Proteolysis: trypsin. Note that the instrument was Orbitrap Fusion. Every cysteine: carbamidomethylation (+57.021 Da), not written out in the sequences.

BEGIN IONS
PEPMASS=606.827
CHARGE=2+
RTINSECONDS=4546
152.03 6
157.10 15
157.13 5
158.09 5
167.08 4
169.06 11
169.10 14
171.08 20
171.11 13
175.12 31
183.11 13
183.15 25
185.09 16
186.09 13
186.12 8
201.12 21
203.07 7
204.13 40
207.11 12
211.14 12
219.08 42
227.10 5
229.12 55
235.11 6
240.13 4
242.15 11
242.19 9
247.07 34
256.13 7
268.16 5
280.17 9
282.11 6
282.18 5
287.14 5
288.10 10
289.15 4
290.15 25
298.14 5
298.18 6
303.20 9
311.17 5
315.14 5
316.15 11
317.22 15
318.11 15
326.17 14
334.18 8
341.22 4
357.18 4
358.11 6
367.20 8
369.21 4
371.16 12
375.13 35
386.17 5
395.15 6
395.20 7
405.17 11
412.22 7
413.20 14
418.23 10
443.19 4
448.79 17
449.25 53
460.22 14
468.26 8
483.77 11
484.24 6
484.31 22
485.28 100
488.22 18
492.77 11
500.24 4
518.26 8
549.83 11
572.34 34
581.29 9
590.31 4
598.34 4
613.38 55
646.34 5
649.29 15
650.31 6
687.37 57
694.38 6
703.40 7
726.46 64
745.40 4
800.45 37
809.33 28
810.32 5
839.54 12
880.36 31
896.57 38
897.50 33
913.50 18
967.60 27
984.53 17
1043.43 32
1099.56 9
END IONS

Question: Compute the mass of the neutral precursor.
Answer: A neutral mass of 1211.639 Da follows from (m/z − 1.00728) × 2.

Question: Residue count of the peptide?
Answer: Residues: 12.

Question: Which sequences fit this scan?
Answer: LDSPLDSPAIGK, 0.99

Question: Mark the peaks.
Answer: 186.12 [y2-H2O], 201.12 [a2], 204.13 [y2], 229.12 [b2], 242.15 [int(AIG)], 256.13 [int(SPA)], 280.17 [int(SPL-H2O)], 282.18 [int(PAI)], 298.14 [b3-H2O], 298.18 [int(SPL)], 316.15 [b3], 317.22 [y3], 326.17 [int(PLD)], 369.21 [int(SPAI)], 371.16 [int(DSPA)], 395.20 [b4-H2O], 413.20 [b4], 449.25 [y9 2+], 483.77 [y10-H2O 2+], 492.77 [y10 2+], 572.34 [y6], 581.29 [int(PLDSPA)], 687.37 [y7], 800.45 [y8], 897.50 [y9], 984.53 [y10], 1099.56 [y11]
Likely interfering peptide: DMAGLLKPAAAR (2+, m/z 607.34): 175.12 [y1], 247.07 [b2], 318.11 [b3], 375.13 [b4], 485.28 [y5], 488.22 [b5], 613.38 [y6], 726.46 [y7], 839.54 [y8], 896.57 [y9], 967.60 [y10]